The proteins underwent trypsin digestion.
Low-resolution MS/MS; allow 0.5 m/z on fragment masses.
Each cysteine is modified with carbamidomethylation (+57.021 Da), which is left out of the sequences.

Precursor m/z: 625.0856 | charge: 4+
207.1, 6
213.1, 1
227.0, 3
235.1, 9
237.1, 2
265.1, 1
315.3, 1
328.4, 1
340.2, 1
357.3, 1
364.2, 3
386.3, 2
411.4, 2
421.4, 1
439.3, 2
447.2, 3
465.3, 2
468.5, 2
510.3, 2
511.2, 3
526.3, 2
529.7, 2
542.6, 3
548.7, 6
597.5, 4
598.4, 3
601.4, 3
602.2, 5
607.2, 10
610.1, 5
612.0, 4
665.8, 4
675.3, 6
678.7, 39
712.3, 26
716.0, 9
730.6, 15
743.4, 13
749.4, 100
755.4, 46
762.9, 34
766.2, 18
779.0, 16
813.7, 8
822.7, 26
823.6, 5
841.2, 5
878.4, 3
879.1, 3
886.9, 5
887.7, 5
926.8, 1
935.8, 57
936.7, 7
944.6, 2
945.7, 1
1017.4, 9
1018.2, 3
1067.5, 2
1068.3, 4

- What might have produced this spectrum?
  1. YAETYPELAEEFKLAISGKLPK [0.99]

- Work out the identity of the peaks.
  [(935.8, "y17++"), (755.4, "y20+++"), (678.7, "y18+++"), (712.3, "y19+++"), (822.7, "y15++"), (766.2, "y14++"), (779.0, "y21+++"), (730.6, "y13++"), (235.1, "b2+"), (1017.4, "y18++"), (207.1, "a2+"), (886.9, "y16++"), (665.8, "y12++"), (601.4, "y11++"), (447.2, "b4-H2O+"), (364.2, "b3+"), (227.0, "y2-NH3+"), (465.3, "b4+"), (1067.5, "y19++")]

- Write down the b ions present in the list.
  b2, b3 and b4.

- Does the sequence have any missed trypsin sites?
  2, on the C-terminal side of K13 and K19.